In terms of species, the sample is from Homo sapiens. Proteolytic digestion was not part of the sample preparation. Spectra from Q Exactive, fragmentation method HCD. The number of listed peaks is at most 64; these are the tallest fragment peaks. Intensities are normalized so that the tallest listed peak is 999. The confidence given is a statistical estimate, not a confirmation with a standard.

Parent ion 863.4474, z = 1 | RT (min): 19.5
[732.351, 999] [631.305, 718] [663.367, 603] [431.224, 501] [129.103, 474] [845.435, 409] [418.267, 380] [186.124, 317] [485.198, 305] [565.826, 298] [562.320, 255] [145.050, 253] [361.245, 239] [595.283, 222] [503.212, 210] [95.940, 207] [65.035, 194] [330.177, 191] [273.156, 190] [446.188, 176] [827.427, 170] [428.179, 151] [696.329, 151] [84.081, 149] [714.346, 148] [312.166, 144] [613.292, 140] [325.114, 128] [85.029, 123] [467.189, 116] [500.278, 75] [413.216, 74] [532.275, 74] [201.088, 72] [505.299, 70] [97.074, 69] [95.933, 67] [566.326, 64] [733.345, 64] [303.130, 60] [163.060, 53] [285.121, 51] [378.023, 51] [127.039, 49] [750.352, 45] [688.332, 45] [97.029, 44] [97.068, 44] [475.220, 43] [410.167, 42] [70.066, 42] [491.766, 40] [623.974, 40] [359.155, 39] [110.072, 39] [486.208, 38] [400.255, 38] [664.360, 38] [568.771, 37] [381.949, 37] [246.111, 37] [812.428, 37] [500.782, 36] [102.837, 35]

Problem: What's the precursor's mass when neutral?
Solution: The expression (m/z − 1.00728) × 1 evaluates to 862.440 Da.

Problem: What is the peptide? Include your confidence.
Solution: AETGSGKTL (0.99)

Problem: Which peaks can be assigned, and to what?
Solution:
| m/z | ion |
|---|---|
| 732.351 | b8 |
| 631.305 | b7 |
| 663.367 | y7 |
| 845.435 | precursor-H2O |
| 418.267 | y4 |
| 186.124 | internal GK |
| 485.198 | b6-H2O |
| 562.320 | y6 |
| 361.245 | y3 |
| 503.212 | b6 |
| 330.177 | internal GSGK |
| 273.156 | internal SGK |
| 446.188 | b5 |
| 428.179 | b5-H2O |
| 84.081 | immonium K-NH3 |
| 714.346 | b8-H2O |
| 613.292 | b7-H2O |
| 201.088 | b2 |
| 505.299 | y5 |
| 303.130 | internal TGSG |
| 359.155 | b4 |
| 400.255 | y4-H2O |

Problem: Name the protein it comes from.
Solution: ATP-dependent RNA helicase DDX24 (DDX24, Q9GZR7), residues 237 to 245 (other genes whose proteins hold it: 1).